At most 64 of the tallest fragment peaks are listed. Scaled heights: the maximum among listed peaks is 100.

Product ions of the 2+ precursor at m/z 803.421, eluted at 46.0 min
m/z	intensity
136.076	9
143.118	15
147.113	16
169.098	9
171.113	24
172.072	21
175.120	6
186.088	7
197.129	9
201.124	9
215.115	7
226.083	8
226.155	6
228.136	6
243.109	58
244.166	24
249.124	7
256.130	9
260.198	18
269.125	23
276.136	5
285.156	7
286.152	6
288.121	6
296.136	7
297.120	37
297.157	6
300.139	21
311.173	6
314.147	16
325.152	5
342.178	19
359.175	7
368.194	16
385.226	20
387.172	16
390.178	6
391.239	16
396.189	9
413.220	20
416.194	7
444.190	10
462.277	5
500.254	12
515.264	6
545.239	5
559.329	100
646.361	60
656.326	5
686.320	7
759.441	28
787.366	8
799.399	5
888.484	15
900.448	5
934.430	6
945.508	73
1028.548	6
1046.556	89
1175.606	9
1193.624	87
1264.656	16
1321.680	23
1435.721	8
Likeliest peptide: unidentified

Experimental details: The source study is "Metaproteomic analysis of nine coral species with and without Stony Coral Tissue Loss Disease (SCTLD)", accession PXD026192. Conditions of this sample: organism: Pseudodiploria clivosa; material: coral nubbin (tissue with skeleton). Digestion enzyme: trypsin. Note that the instrument was Orbitrap Fusion Lumos.